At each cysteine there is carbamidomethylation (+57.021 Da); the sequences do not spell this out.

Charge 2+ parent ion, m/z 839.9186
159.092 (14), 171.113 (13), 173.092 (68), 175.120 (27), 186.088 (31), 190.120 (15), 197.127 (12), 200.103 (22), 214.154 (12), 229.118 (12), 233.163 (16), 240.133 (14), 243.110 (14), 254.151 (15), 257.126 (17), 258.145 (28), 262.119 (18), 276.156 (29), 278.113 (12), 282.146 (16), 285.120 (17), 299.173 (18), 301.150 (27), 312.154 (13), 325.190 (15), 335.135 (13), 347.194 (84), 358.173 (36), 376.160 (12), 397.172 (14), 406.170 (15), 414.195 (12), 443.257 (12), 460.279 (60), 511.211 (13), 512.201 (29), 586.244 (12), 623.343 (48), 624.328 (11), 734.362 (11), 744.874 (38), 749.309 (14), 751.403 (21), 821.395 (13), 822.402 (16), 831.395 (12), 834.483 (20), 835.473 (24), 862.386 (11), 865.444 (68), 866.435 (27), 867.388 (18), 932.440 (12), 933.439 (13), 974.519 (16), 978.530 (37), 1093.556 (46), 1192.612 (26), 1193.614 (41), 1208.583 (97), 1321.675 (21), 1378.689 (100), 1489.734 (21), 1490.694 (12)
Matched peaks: y12 1378.689 | y10 1208.583 | y3 347.194 | y7 865.444 | b2 173.092 | y4 460.279 | y5 623.343 | y9 1093.556 | y13-H2O++ 744.874 | y8 978.530 | b4 358.173 | internal-QG 186.088 | y2 276.156 | y2-H2O 258.145 | b3 301.150 | internal-AQ 200.103 | y11 1321.675 | y6 751.403 | y13-NH3 1489.734 | internal-QGL 299.173 | internal-AQG 257.126 | internal-NQ 243.110 | internal-GL 171.113 | internal-LN[Deamidated] 229.118
Likeliest peptide: TAQGLN[Deamidated]DLNQYLAEK
Reliability: 99%
Modifications: deamidation on N6 | Formula: C72H115N19O27 | Calculated mass: 1677.8210 Da | Mass error: +1.0 ppm | Intensity explained: 60% | Bonds covered: 12 of 14 | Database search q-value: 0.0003 | From protein: Elongation factor 1-beta' (P29522) | Residues: 8-22 | Protein's organism: Bombyx mori | Precursor neutral mass: 1677.823 Da | Residues the ladder does not order: T1-A2, E14-K15

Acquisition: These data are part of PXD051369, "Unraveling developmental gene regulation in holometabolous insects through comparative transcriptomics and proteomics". The origin of the sample is Bombyx mori. Conditions of this sample: material: whole animal; time: pupa, day 3 post-pupation; stage: pupa. The digesting enzyme was trypsin. MS2 spectra: HCD, acquired on Orbitrap Exploris 480.